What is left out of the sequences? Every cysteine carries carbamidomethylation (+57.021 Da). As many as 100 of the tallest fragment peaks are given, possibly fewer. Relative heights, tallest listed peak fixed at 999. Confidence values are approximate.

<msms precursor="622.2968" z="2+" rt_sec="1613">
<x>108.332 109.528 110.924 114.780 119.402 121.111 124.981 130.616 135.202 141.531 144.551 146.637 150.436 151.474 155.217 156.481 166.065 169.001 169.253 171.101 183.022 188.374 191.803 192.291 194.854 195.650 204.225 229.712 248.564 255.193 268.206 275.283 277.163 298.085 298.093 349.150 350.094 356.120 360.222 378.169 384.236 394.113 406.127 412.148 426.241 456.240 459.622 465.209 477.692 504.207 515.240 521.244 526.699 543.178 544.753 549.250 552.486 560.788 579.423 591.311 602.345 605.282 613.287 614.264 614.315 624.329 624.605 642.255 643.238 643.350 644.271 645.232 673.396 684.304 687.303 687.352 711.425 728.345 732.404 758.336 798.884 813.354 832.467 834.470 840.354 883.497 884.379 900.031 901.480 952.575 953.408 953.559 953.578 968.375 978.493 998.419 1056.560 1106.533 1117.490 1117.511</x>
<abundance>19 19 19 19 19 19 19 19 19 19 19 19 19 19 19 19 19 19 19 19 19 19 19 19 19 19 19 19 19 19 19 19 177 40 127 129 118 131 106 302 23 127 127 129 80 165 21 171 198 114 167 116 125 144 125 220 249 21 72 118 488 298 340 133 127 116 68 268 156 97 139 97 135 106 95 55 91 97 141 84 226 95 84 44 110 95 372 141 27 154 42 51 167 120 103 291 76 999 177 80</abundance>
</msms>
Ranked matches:
1. HCNMVLENVK, probability 0.99
Modifications: only the fixed ones; Molecular formula: C51H86N16O16S2; Theoretical neutral mass: 1242.5849 Da; Mass error: -4.7 ppm; Explained intensity: 35%; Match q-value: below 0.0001; From protein: Small nuclear ribonucleoprotein Sm D2 (SNRPD2, P62316); Residues: 62-71; Taxon: Homo sapiens; Measured neutral mass: 1242.579 Da; Order not shown by the fragments: none
Peak assignments: b2 298.093, y3 360.222, b6++ 378.169, b4 543.178, b9++ 549.250, y5 602.345, precursor-H2O++ 613.287, b5 642.255, y7 832.467, b7 884.379, b8 998.419, y9 1106.533

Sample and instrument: Taxonomy: Homo sapiens. The sample: strain: FreeStyle 293-F; material: cells; treatment: vehicle (DMSO); time: 10 min. Digestion: trypsin.